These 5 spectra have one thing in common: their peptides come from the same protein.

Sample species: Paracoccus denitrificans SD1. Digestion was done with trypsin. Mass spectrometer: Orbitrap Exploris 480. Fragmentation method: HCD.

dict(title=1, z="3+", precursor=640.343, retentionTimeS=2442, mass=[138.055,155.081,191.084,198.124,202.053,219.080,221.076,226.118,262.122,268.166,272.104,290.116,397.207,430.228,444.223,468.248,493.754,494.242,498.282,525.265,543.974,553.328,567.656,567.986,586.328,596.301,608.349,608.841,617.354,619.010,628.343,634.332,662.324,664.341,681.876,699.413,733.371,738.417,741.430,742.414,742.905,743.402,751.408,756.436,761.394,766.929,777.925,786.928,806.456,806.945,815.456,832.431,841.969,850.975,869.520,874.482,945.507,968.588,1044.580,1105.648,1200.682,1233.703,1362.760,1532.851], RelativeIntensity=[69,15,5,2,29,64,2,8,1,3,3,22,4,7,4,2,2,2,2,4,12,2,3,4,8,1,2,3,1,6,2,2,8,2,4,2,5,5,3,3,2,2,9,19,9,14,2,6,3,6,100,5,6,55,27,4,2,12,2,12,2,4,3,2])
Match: AM[Oxidation]APGLEQHVIGIRPGEK (0.99)
Fragment annotation: 430.23 (y(4)) | 586.33 (y(5)) | 699.41 (y(6)) | 756.44 (y(7)) | 869.52 (y(8)) | 968.59 (y(9)) | 1105.65 (y(10)) | 553.33 (y(10)²⁺) | 1233.70 (y(11)) | 617.35 (y(11)²⁺) | 681.88 (y(12)²⁺) | 738.42 (y(13)²⁺) | 1532.85 (y(14)) | 766.93 (y(14)²⁺) | 815.46 (y(15)²⁺) | 543.97 (y(15)³⁺) | 850.98 (y(16)²⁺) | 567.66 (y(16)³⁺) | 219.08 (b(2)) | 290.12 (b(3)) | 608.35 (y(11)-H2O²⁺) | 608.84 (y(11)-NH3²⁺) | 806.46 (y(15)-H2O²⁺) | 806.95 (y(15)-NH3²⁺) | 841.97 (y(16)-H2O²⁺) | 155.08 (b(2)-CH4SO) | 226.12 (b(3)-CH4SO) | 272.10 (b(3)-H2O) | 191.08 (a(2)) | 262.12 (a(3)) | 619.01 (precursor-CH4SO³⁺) | 634.33 (precursor-H2O³⁺) | 268.17 (internal PGL) | 397.21 (internal PGLE) | 525.27 (internal PGLEQ) | 662.32 (internal PGLEQH) | 567.99 (y(16)³⁺+i)

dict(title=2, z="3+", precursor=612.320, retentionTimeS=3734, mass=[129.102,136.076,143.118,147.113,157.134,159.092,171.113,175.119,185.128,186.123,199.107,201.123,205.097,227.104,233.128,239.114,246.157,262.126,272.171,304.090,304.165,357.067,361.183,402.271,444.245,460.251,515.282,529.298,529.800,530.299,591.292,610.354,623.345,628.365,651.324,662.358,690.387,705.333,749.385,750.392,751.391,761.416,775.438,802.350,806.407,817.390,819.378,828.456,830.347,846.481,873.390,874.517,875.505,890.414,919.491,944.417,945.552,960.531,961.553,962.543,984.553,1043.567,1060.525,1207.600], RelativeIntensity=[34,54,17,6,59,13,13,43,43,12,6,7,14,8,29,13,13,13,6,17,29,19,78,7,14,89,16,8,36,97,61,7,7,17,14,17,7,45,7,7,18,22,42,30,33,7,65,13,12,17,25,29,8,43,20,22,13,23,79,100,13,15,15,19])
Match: LASDKLFVAANNMVGER (0.99)
Fragment annotation: 175.12 (y(1)) | 304.17 (y(2)) | 361.18 (y(3)) | 460.25 (y(4)) | 591.29 (y(5)) | 705.33 (y(6)) | 819.38 (y(7)) | 890.41 (y(8)) | 1060.53 (y(10)) | 1207.60 (y(11)) | 185.13 (b(2)) | 515.28 (b(5)) | 628.37 (b(6)) | 775.44 (b(7)) | 802.35 (y(7)-NH3) | 873.39 (y(8)-NH3) | 944.42 (y(9)-NH3) | 610.35 (b(6)-H2O) | 157.13 (a(2)) | 143.12 (internal VA-CO) | 171.11 (internal VA) | 444.25 (internal SDKL)

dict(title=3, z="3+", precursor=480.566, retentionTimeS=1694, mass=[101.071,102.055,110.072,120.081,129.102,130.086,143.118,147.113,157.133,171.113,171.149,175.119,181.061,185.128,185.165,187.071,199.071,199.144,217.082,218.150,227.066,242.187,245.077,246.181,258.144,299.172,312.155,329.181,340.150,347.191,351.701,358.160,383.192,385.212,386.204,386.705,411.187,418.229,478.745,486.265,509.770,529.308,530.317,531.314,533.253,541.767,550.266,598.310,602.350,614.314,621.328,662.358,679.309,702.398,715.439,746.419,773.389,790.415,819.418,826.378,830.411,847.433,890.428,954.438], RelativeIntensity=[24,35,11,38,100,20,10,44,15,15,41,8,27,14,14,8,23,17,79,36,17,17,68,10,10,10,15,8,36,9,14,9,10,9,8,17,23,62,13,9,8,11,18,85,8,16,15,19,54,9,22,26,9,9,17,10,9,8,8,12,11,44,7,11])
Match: DELKQFEM[Oxidation]QQK (0.99)
Fragment annotation: 147.11 (y(1)) | 550.27 (y(4)) | 679.31 (y(5)) | 826.38 (y(6)) | 954.44 (y(7)) | 541.77 (y(8)²⁺) | 598.31 (y(9)²⁺) | 245.08 (b(2)) | 358.16 (b(3)) | 614.31 (b(5)) | 890.43 (b(7)) | 129.10 (y(1)-H2O) | 130.09 (y(1)-NH3) | 258.14 (y(2)-NH3) | 386.20 (y(3)-NH3) | 486.27 (y(4)-CH4SO) | 509.77 (y(8)-CH4SO²⁺) | 533.25 (y(8)-NH3²⁺) | 227.07 (b(2)-H2O) | 340.15 (b(3)-H2O) | 217.08 (a(2)) | 101.07 (immonium Q) | 102.06 (immonium E) | 120.08 (immonium F)
Further peaks fit a co-eluting peptide: LGQMGEVVK (2+, m/z 480.76): 171.11 (b(2)) | 246.18 (y(2)) | 299.17 (b(3)) | 531.31 (y(5)) | 662.36 (y(6)) | 790.42 (y(7)) | 847.43 (y(8))

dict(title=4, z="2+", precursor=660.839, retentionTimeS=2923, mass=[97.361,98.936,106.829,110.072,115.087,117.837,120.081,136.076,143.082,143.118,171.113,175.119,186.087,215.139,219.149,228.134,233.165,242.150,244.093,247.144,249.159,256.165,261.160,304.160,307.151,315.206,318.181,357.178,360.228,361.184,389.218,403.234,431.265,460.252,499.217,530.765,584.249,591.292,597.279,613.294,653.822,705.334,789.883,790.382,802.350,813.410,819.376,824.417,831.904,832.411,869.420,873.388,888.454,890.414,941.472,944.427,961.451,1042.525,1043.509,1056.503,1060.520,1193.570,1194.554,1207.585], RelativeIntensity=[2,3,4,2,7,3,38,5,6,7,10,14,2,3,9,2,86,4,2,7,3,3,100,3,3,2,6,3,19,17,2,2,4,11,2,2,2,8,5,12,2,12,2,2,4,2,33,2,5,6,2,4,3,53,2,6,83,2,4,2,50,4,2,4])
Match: LFVAANNMVGER (0.99)
Fragment annotation: 175.12 (y(1)) | 304.16 (y(2)) | 361.18 (y(3)) | 460.25 (y(4)) | 591.29 (y(5)) | 705.33 (y(6)) | 819.38 (y(7)) | 890.41 (y(8)) | 961.45 (y(9)) | 1060.52 (y(10)) | 530.77 (y(10)²⁺) | 1207.59 (y(11)) | 261.16 (b(2)) | 360.23 (b(3)) | 431.27 (b(4)) | 802.35 (y(7)-NH3) | 873.39 (y(8)-NH3) | 944.43 (y(9)-NH3) | 233.17 (a(2)) | 115.09 (internal AA-CO) | 143.08 (internal AA) | 143.12 (internal VA-CO) | 171.11 (internal VA) | 186.09 (internal AN) | 219.15 (internal FV-CO) | 242.15 (internal VAA) | 247.14 (internal FV) | 318.18 (internal FVA) | 389.22 (internal FVAA) | 120.08 (immonium F)

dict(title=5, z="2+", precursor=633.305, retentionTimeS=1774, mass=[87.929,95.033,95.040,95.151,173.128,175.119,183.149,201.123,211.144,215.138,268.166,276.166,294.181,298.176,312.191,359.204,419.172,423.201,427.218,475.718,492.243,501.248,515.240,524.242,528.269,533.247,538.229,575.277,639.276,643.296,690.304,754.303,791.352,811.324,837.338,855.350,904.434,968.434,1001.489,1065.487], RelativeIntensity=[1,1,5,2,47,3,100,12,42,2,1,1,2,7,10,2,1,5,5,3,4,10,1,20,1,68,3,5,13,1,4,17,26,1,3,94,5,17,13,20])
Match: SLPITDTDM[Oxidation]TR (0.99)
Fragment annotation: 175.12 (y(1)) | 276.17 (y(2)) | 423.20 (y(3)) | 538.23 (y(4)) | 639.28 (y(5)) | 754.30 (y(6)) | 855.35 (y(7)) | 968.43 (y(8)) | 1065.49 (y(9)) | 533.25 (y(9)²⁺) | 201.12 (b(2)) | 298.18 (b(3)) | 359.20 (y(3)-CH4SO) | 575.28 (y(5)-CH4SO) | 690.30 (y(6)-CH4SO) | 791.35 (y(7)-CH4SO) | 837.34 (y(7)-H2O) | 419.17 (y(7)-H2O²⁺) | 904.43 (y(8)-CH4SO) | 475.72 (y(8)-H2O²⁺) | 1001.49 (y(9)-CH4SO) | 501.25 (y(9)-CH4SO²⁺) | 524.24 (y(9)-H2O²⁺) | 173.13 (a(2)) | 183.15 (internal LP-CO) | 211.14 (internal LP) | 215.14 (internal IT) | 294.18 (internal PIT-H2O) | 312.19 (internal PIT) | 427.22 (internal PITD) | 528.27 (internal PITDT) | 643.30 (internal PITDTD)

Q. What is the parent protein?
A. Polysaccharide biosynthesis protein CapD (Pden_0093, A1AY66).

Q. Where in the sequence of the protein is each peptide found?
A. DELKQFEMQQK (39-49), LASDKLFVAANNMVGER (140-156), LFVAANNMVGER (145-156), SLPITDTDMTR (189-199), AMAPGLEQHVIGIRPGEK (239-256).

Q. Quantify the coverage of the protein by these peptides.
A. 17% coverage, from 57 of 333 residues.